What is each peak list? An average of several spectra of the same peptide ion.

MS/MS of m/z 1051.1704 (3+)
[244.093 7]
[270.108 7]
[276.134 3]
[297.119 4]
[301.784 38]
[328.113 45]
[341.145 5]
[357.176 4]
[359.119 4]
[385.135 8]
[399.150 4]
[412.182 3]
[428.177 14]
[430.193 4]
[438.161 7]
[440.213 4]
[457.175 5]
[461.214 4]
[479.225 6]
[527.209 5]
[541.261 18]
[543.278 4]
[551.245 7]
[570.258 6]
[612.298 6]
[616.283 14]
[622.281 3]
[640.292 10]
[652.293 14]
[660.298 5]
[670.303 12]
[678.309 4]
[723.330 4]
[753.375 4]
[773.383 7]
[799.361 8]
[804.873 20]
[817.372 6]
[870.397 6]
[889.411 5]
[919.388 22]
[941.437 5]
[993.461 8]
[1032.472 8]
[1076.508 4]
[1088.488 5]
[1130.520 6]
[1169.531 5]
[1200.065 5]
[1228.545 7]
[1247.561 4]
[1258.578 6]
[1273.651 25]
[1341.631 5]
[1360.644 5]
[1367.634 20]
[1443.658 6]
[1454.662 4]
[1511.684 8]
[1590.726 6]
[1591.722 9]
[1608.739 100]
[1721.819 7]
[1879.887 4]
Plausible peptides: {"IAPDDGALTFAAESALPGSPTHISTDHQGQF": "probable"}
Mods: none
Elemental formula: C138H207N37O48
Theoretical neutral mass: 3150.4894 Da
Bond coverage: 13 of 30
Protein: 6-phosphogluconolactonase (pgl, P52697)
Protein positions: 65-95
Order taken from the database: I1-A7, T9-E13, S14-A15, P20-T21, S24-D26, Q28-F31
Explained peaks: 244.093 (DGA internal) | 276.134 (y2-H2O) | 328.113 (PDD internal) | 357.176 (DGAL internal) | 359.119 (DDGA internal) | 385.135 (PDDG internal) | 399.150 (APDD internal) | 440.213 (PGSPT internal) | 461.214 (y4-H2O) | 479.225 (y4) | 551.245 (b6-H2O) | 612.298 (a7) | 616.283 (y5) | 622.281 (b7-H2O) | 640.292 (b7) | 753.375 (b8) | 804.873 (y15++) | 919.388 (y8) | 1032.472 (y9) | 1169.531 (y10) | 1200.065 (y23++) | 1341.631 (b14-H2O) | 1367.634 (y12) | 1454.662 (y13) | 1511.684 (y14) | 1590.726 (y15-H2O) | 1591.722 (y15-NH3) | 1608.739 (y15) | 1721.819 (y16) | 1879.887 (y18)

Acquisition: Sampled organism(s): Escherichia coli. Fragmentation = HCD.